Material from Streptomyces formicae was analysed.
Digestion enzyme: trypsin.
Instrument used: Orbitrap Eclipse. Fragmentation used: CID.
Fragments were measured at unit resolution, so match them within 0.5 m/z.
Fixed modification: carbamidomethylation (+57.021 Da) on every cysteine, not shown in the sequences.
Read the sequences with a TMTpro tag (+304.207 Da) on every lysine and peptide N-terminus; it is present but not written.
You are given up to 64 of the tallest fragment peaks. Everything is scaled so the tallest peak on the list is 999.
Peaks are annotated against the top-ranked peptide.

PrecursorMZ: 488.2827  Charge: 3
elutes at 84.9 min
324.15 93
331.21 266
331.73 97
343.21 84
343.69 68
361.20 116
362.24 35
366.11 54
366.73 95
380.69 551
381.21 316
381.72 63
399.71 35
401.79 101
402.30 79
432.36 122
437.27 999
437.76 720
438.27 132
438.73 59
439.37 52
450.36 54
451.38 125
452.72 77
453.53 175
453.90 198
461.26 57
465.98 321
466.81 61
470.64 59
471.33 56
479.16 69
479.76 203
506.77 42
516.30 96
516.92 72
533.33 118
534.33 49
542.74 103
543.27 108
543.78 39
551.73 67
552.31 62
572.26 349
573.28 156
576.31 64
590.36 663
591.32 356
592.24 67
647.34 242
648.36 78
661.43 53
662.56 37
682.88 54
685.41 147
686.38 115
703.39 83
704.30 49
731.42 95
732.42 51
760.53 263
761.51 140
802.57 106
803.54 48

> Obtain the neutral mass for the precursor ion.
The neutral mass is 1461.826 Da, from (m/z − 1.00728) × 3.

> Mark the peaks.
361.20 → y2 +WR
432.36 → y3 +A
533.33 → y4 +T
590.36 → y5 +G
703.39 → y6 +L
576.31 → b3 +AAE
647.34 → b4 +A
760.53 → b5 +L
380.69 → b5 2+
437.27 → b6 2+ +L
465.98 → b7 2+ +G
343.21 → y2-H2O or y6-H2O 2+
516.30 → y4-NH3 or b8 2+
362.24 → y2 isotope
534.33 → y4 isotope
648.36 → b4 isotope
704.30 → y6 isotope
761.51 → b5 isotope

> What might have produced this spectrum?
#1 AAEALLGTAWR (firm)